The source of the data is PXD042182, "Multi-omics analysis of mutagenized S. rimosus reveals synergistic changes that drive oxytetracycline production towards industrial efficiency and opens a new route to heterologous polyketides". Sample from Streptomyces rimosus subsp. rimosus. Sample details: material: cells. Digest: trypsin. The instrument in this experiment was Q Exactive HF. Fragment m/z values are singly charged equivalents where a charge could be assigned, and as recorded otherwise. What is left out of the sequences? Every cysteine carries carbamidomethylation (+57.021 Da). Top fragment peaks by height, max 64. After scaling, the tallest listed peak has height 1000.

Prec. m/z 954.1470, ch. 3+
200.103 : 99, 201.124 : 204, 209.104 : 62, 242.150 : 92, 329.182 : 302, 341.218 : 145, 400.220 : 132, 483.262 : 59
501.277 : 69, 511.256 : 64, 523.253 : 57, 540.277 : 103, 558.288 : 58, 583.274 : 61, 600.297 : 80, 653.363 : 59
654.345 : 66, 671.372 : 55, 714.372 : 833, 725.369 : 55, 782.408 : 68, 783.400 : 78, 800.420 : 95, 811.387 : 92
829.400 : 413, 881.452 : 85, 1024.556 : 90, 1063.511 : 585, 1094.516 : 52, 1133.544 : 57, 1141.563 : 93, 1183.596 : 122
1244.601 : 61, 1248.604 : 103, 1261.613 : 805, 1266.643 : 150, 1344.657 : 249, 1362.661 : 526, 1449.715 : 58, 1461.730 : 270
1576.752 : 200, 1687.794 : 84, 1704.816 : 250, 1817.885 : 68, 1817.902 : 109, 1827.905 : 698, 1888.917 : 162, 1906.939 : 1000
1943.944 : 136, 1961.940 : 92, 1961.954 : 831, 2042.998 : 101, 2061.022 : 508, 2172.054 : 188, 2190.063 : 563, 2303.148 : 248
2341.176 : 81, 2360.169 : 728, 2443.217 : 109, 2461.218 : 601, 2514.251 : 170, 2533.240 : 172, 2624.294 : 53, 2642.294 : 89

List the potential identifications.
- SLQATGLEVGSIQDVTPTPHN(deam)GCRPPK (prob. 99%)

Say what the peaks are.
internal QA = 200.103, b2 = 201.124, internal LQ = 242.150, b3 = 329.182, y3 = 341.218, b4 = 400.220, b5-H2O = 483.262, b6-H2O = 540.277, b6 = 558.288, b7-H2O = 653.363, b7-NH3 = 654.345, b7 = 671.372, y6 = 714.372, b8-H2O = 782.408, b8 = 800.420, y7 = 829.400, y9 = 1063.511, y11 = 1261.613, y12-H2O = 1344.657, y12 = 1362.661, y13 = 1461.730, y14 = 1576.752, y15-NH3 = 1687.794, y15 = 1704.816, y16 = 1817.902, y18-H2O = 1943.944, y18 = 1961.954, y19-H2O = 2042.998, y19 = 2061.022, y20-H2O = 2172.054, y20 = 2190.063, y21 = 2303.148, y22 = 2360.169, y23-H2O = 2443.217, y23 = 2461.218, y24-H2O = 2514.251, y25-H2O = 2642.294

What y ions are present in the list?
y3, y6, y7, y9, y11, y12, y13, y14, y15, y16, y18, y19, y20, y21, y22 and y23.

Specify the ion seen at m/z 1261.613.
For m/z 1261.613, the assignment is y11: the last 11 residues (PTPHNGCRPPK), charge 1+.